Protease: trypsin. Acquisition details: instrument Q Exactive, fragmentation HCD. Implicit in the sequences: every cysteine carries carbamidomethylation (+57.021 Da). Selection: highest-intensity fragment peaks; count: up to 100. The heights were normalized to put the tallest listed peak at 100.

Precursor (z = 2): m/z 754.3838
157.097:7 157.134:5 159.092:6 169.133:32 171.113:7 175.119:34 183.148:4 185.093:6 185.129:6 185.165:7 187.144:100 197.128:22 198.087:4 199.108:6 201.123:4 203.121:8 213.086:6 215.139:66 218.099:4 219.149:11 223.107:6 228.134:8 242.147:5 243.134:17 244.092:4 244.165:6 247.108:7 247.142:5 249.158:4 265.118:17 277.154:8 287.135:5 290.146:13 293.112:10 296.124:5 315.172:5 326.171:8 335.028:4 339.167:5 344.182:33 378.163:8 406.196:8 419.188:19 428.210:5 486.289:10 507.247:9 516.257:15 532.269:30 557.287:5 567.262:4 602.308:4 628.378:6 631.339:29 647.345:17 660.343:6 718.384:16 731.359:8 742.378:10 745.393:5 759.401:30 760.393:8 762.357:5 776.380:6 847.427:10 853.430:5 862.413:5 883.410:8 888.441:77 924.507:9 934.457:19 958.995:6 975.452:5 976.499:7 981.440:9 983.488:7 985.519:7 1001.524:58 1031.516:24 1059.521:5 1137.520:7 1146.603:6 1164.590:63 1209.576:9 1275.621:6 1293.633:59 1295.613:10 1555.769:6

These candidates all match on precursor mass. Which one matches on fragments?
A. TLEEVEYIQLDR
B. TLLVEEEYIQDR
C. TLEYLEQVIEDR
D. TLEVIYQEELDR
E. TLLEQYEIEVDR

Choose C, TLEYLEQVIEDR. Matches among the b and y ions: 6 for A, 4 for B, 14 for C, 8 for D and 6 for E.

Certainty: firm
Explained peaks: 187.144 [a2], 888.441 [y7], 215.139 [b2], 1164.590 [y9], 1293.633 [y10], 1001.524 [y8], 175.119 [y1], 344.182 [b3], 759.401 [y6], 532.269 [y4], 631.339 [y5], 197.128 [b2-18], 419.188 [y3], 243.134 [int. LE], 265.118 [int. EY-28], 290.146 [y2], 742.378 [y6-17], 293.112 [int. EY], 507.247 [b4], 228.134 [int. QV], 326.171 [b3-18], 731.359 [b6-18], 277.154 [int. YL], 406.196 [int. LEY], 976.499 [b8], 1275.621 [y10-18], 249.158 [int. YL-28]